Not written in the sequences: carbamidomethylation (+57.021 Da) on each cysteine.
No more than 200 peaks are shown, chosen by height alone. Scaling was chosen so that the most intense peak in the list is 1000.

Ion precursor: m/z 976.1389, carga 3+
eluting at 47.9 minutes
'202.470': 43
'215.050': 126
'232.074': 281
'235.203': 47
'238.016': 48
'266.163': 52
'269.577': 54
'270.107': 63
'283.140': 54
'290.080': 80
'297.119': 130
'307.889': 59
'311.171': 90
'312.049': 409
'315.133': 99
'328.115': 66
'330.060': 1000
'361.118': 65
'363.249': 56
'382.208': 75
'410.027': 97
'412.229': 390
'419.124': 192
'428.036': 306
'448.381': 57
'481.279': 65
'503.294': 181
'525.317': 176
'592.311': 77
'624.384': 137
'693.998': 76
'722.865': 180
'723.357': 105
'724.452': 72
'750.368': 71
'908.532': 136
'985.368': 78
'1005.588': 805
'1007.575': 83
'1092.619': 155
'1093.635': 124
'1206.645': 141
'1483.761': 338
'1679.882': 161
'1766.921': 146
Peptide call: ACEESAEGQVVSPVNYNSPGQVVIAGHK (90%)
Formula: C124H196N36O44S
Theoretical neutral mass: 2925.3927 Da
Precursor mass error: +0.7 ppm
Intensity explained: 55%
Bond coverage: 12 of 27
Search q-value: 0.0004
Identified fragments: 412.229 = y4, 525.317 = y5, 624.384 = y6, 908.532 = y9, 1005.588 = y10, 503.294 = y10++, 1092.619 = y11, 1206.645 = y12, 1483.761 = y14, 1679.882 = y16, 1766.921 = y17, 232.074 = b2, 361.118 = b3, 266.163 = y2-H2O, 283.140 = int. PGQ, 290.080 = int. CE, 297.119 = int. EGQ-H2O, 311.171 = int. PVN, 315.133 = int. EGQ, 382.208 = int. PGQV, 419.124 = int. CEE, 481.279 = int. PGQVV

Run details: Digested with trypsin.